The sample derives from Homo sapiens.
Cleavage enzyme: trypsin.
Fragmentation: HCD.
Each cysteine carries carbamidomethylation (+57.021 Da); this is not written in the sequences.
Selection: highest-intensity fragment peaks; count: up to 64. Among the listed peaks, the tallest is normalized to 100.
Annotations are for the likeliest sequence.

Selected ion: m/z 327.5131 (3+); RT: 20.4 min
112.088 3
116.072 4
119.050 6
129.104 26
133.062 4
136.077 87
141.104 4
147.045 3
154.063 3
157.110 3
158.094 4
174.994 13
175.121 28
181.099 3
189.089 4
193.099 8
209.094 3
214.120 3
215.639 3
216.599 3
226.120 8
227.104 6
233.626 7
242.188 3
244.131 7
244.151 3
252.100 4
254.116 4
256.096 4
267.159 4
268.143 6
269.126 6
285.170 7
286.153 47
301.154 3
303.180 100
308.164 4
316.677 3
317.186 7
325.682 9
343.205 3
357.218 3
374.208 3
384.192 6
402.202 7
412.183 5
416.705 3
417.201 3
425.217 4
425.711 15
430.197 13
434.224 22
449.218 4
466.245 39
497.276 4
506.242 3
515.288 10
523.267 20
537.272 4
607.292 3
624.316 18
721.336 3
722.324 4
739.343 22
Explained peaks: 112.088 -> immonium R-NH3 | 136.077 -> immonium Y | 157.110 -> y(1)-H2O | 158.094 -> y(1)-NH3 | 175.121 -> y(1) | 233.626 -> y(3)++ | 242.188 -> b(2) | 244.131 -> internal KD | 285.170 -> y(2)-H2O | 286.153 -> y(2)-NH3 | 303.180 -> y(2) | 357.218 -> b(3) | 402.202 -> internal KDTG | 425.217 -> y(7)-H2O++ | 425.711 -> y(7)-NH3++ | 434.224 -> y(7)++ | 449.218 -> y(3)-NH3 | 466.245 -> y(3) | 497.276 -> b(5)-H2O | 506.242 -> y(4)-NH3 | 515.288 -> b(5) | 523.267 -> y(4) | 607.292 -> y(5)-NH3 | 624.316 -> y(5) | 721.336 -> y(6)-H2O | 722.324 -> y(6)-NH3 | 739.343 -> y(6)
Ranked matches:
1. LKDTGYQR	0.99
Mods: none; Intensity explained: 70%